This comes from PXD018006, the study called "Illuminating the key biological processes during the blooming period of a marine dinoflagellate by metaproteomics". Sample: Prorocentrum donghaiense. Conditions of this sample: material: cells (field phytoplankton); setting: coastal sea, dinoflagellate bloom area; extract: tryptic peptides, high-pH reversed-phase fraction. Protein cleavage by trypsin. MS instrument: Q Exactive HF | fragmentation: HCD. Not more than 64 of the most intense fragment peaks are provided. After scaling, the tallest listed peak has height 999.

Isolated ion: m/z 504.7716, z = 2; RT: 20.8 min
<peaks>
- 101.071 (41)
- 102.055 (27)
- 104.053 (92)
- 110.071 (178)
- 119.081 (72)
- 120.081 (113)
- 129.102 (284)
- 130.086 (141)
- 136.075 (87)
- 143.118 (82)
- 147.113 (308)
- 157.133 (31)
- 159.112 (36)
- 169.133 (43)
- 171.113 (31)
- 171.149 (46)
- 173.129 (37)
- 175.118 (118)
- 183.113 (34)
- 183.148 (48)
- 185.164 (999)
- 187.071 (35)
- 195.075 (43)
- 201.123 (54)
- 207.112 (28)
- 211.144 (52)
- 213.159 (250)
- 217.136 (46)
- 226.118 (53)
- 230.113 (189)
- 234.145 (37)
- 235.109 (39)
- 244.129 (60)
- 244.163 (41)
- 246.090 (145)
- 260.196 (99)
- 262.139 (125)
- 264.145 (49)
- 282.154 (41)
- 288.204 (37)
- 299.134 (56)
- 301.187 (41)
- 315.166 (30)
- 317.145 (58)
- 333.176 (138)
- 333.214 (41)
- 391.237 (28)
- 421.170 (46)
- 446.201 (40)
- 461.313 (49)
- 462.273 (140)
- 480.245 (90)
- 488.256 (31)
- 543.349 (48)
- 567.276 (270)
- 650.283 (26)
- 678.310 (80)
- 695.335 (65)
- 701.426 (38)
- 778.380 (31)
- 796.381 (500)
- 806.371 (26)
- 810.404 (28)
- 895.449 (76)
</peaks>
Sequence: LVTQSFADK
Confidence in the match: 99%
PTMs: none; Explained intensity: 66%; Bond coverage: 8 of 8; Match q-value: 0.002; Protein: Acetylornithine transaminase (PCOR1329_LOCUS79499, A0ABN9XTD4); Residues: 191-199; Stretches of unproven order: none
Assigned peaks:
<peaks>
- 101.071 (41) (Imm-Q)
- 102.055 (27) (unassigned)
- 104.053 (92) (unassigned)
- 110.071 (178) (unassigned)
- 119.081 (72) (unassigned)
- 120.081 (113) (Imm-F)
- 129.102 (284) (y1-H2O)
- 130.086 (141) (y1-NH3)
- 136.075 (87) (unassigned)
- 143.118 (82) (unassigned)
- 147.113 (308) (y1)
- 157.133 (31) (unassigned)
- 159.112 (36) (unassigned)
- 169.133 (43) (unassigned)
- 171.113 (31) (unassigned)
- 171.149 (46) (unassigned)
- 173.129 (37) (VT-CO internal)
- 175.118 (118) (unassigned)
- 183.113 (34) (VT-H2O internal)
- 183.148 (48) (unassigned)
- 185.164 (999) (a2)
- 187.071 (35) (AD internal)
- 195.075 (43) (unassigned)
- 201.123 (54) (VT internal)
- 207.112 (28) (SF-CO internal)
- 211.144 (52) (unassigned)
- 213.159 (250) (b2)
- 217.136 (46) (unassigned)
- 226.118 (53) (unassigned)
- 230.113 (189) (TQ internal)
- 234.145 (37) (unassigned)
- 235.109 (39) (SF internal)
- 244.129 (60) (y2-H2O)
- 244.163 (41) (unassigned)
- 246.090 (145) (unassigned)
- 260.196 (99) (unassigned)
- 262.139 (125) (y2)
- 264.145 (49) (unassigned)
- 282.154 (41) (unassigned)
- 288.204 (37) (unassigned)
- 299.134 (56) (TQS-H2O internal)
- 301.187 (41) (unassigned)
- 315.166 (30) (y3-H2O)
- 317.145 (58) (TQS internal)
- 333.176 (138) (y3)
- 333.214 (41) (unassigned)
- 391.237 (28) (unassigned)
- 421.170 (46) (SFAD internal)
- 446.201 (40) (unassigned)
- 461.313 (49) (unassigned)
- 462.273 (140) (unassigned)
- 480.245 (90) (y4)
- 488.256 (31) (unassigned)
- 543.349 (48) (unassigned)
- 567.276 (270) (y5)
- 650.283 (26) (unassigned)
- 678.310 (80) (y6-NH3)
- 695.335 (65) (y6)
- 701.426 (38) (unassigned)
- 778.380 (31) (unassigned)
- 796.381 (500) (y7)
- 806.371 (26) (unassigned)
- 810.404 (28) (unassigned)
- 895.449 (76) (y8)
</peaks>